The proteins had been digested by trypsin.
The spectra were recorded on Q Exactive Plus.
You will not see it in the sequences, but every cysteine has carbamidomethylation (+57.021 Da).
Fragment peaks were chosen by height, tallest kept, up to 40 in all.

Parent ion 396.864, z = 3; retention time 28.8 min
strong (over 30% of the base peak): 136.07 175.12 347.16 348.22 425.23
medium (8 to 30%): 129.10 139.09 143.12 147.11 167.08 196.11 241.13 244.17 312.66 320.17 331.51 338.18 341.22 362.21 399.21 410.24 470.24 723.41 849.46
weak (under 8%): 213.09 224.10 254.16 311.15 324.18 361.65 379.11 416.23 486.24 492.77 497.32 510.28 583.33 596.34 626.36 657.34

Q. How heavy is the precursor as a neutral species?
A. A neutral mass of 1187.570 Da follows from (m/z − 1.00728) × 3.

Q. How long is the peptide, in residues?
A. 11 residues.

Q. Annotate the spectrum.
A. 129.10 [y1-H2O], 147.11 [y1], 244.17 [y2], 341.22 [y3], 362.21 [y6^2], 425.23 [y8-H3PO4^2], 497.32 [y4], 510.28 [y10-H3PO4^2], 626.36 [y5], 723.41 [y6], 849.46 [y8-H3PO4]

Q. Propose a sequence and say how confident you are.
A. AGLGS(+79.97)PERPPK
Confidence: 99%